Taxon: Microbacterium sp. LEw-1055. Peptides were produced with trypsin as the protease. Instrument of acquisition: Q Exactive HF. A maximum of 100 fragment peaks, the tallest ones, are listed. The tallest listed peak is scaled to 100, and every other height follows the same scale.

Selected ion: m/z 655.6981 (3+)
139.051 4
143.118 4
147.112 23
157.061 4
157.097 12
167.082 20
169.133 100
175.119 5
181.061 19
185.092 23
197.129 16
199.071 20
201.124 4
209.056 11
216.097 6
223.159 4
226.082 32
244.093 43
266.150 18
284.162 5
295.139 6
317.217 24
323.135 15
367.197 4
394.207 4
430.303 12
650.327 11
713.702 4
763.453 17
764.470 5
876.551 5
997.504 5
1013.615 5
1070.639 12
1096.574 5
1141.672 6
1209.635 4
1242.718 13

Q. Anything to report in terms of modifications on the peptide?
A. Nope.

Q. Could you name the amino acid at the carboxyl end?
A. Lysine, K.

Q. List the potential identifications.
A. ENPVPSVTAGHIYAVIGLK, 0.99

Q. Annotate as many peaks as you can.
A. y1 (147.112), y3 (317.217), y4 (430.303), y8 (876.551), y9 (1013.615), y10 (1070.639), y11 (1141.672), y12 (1242.718), y15++ (763.453), b2 (244.093), b2-H2O (226.082), b3-H2O (323.135), a2 (216.097), int. VPS-H2O (266.150), int. VPS (284.162)

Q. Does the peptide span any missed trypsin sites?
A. No missed cleavages.

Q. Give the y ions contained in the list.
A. y1, y3, y4, y8, y9, y10, y11, y12 and y15.

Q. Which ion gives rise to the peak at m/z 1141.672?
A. m/z 1141.672 = y11; the last 11 residues (AGHIYAVIGLK), charge 1+.

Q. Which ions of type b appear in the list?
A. b2.